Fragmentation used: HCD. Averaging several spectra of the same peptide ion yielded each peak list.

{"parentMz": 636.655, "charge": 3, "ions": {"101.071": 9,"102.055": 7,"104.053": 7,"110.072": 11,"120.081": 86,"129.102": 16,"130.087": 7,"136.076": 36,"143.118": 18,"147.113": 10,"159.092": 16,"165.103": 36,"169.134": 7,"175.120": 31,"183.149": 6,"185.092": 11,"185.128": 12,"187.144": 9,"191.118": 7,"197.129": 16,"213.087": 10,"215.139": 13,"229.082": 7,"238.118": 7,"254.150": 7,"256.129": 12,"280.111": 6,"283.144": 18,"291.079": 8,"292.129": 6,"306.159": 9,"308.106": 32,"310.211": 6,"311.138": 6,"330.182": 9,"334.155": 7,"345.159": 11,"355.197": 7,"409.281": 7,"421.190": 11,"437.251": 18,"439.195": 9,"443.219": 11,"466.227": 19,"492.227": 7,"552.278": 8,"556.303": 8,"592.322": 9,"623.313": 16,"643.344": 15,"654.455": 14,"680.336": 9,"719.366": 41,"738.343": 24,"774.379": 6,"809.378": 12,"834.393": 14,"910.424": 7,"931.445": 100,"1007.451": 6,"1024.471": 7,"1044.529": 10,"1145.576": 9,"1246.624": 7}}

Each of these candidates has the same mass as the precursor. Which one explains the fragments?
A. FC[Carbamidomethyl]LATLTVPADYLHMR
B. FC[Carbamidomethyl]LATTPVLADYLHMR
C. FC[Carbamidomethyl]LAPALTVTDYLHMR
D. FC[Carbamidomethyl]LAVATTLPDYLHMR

The answer is D, FC[Carbamidomethyl]LAVATTLPDYLHMR. b and y ion matches: 9 for A, 9 for B, 9 for C and 14 for D.

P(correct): 0.99
Ions assigned: 104.053: immonium M, 110.072: immonium H, 120.081: immonium F, 136.076: immonium Y, 175.120: y(1), 185.092: int(PD-CO), 185.128: int(LA), 187.144: int(TL-CO), 197.129: int(TL-H2O), 213.087: int(PD), 215.139: int(TL), 280.111: a(2), 306.159: y(2), 308.106: b(2), 345.159: int(C[Carbamidomethyl]LA), 421.190: b(3), 443.219: y(3), 466.227: y(7)²⁺, 492.227: b(4), 556.303: y(4), 719.366: y(5), 834.393: y(6), 931.445: y(7), 1044.529: y(8), 1145.576: y(9), 1246.624: y(10)